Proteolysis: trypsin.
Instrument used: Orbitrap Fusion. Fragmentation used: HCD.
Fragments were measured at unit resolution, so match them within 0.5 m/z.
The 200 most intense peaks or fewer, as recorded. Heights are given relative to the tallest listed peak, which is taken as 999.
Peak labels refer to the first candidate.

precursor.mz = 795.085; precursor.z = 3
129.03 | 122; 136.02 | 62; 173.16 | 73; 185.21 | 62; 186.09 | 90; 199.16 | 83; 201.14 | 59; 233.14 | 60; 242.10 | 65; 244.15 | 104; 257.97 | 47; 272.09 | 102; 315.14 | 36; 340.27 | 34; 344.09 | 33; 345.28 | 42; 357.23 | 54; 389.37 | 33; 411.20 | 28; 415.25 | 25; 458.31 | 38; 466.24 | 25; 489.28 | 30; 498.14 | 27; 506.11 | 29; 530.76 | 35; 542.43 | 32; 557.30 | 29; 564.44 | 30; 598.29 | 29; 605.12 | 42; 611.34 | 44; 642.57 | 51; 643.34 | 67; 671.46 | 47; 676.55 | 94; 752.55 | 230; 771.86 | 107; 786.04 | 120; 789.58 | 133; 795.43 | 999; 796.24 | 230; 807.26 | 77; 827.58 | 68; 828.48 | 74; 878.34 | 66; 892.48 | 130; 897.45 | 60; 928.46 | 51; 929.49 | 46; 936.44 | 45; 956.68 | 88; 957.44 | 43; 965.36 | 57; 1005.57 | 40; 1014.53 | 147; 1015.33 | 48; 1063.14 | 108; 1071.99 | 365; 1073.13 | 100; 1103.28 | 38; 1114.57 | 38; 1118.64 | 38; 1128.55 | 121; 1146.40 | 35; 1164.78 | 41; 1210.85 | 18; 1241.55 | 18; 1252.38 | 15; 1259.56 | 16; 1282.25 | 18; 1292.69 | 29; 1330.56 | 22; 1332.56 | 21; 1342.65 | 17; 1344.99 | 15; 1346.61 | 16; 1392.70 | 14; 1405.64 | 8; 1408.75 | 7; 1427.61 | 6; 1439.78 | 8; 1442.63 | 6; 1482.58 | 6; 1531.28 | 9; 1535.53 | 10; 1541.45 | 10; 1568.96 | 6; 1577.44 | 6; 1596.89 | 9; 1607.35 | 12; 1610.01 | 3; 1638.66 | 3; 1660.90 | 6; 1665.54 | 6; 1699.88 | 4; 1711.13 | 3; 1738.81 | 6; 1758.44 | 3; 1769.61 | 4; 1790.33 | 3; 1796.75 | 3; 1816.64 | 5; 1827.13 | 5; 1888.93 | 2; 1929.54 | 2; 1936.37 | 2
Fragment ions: y18++ = 1071.99 | y19+++ = 752.55 | y17++ = 1014.53 | y15++ = 892.48 | b2 = 129.03 | y19++ = 1128.55 | b14++ = 786.04 | y13++ = 771.86 | y17+++ = 676.55 | y16++ = 956.68 | y3++ = 173.16 | y11++ = 643.34 | b3 = 242.10 | b4 = 357.23 | y8 = 928.46 | y3 = 345.28 | y4 = 458.31
Top candidate: GALDDEQLKESIRDAHFIGLR, near certain
Modified residues: none
Explained intensity: 32%
Backbone bonds with an ion: 11 of 20
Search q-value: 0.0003
Order taken from the database: G1-A2, Q7-L8, K9-E10, S11-R13, A15-F17, G19-R21